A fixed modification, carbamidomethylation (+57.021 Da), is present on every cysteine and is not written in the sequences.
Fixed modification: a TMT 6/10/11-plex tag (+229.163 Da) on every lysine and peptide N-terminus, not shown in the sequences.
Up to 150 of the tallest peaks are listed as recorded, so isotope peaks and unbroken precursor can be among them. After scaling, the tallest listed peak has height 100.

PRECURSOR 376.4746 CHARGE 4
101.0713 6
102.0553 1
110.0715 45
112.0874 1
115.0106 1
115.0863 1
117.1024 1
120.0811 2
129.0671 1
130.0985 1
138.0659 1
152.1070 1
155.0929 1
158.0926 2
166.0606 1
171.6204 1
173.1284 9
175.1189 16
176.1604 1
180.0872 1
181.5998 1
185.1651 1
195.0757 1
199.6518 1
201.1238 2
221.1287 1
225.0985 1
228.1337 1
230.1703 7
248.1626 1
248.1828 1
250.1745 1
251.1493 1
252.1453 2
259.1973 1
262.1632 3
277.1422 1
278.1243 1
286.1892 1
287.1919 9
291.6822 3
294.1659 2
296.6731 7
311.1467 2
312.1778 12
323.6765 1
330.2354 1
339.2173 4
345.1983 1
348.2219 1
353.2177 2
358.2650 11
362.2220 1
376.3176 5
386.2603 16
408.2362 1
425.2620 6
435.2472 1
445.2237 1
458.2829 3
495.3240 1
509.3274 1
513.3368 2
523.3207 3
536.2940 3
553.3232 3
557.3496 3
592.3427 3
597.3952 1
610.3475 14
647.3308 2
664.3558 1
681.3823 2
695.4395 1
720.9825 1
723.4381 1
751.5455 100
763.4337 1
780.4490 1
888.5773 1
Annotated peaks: 175.1189 y1+ | 312.1778 y2+ | 425.2620 y3+ | 553.3232 y4+ | 681.3823 y5+ | 780.4490 y6+ | 287.1919 b1+ | 386.2603 b2+ | 523.3207 b3+ | 262.1632 b3++ | 610.3475 b4+ | 723.4381 b5+ | 362.2220 b5++ | 158.0926 y1-NH3+ | 294.1659 y2-H2O+ | 408.2362 y3-NH3+ | 536.2940 y4-NH3+ | 664.3558 y5-NH3+ | 592.3427 b4-H2O+ | 296.6731 b4-H2O++ | 353.2177 b5-H2O++ | 259.1973 a1+ | 358.2650 a2+ | 495.3240 a3+ | 695.4395 a5+ | 173.1284 internal SI-CO | 201.1238 internal SI | 225.0985 internal HS | 228.1337 internal VQ | 251.1493 internal LH | 101.0713 Imm-Q | 110.0715 Imm-H | 112.0874 Imm-R-NH3 | 230.1703 whole tag
Peptide call: GVHSIVQQLHR
Match probability: 0.99
Chemical formula: C63[13C]4H112N21[15N]O17; Intensity explained: 56%; Backbone bonds with an ion: 10 of 10; Protein's organism: Homo sapiens

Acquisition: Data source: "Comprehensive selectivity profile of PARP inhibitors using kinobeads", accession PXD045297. Sample origin: Homo sapiens. Conditions of this sample: material: lysate mix of HEK293, K-562, HepG2 cells and placenta; method: kinobeads pull-down, TMT labelled. Enzyme: trypsin.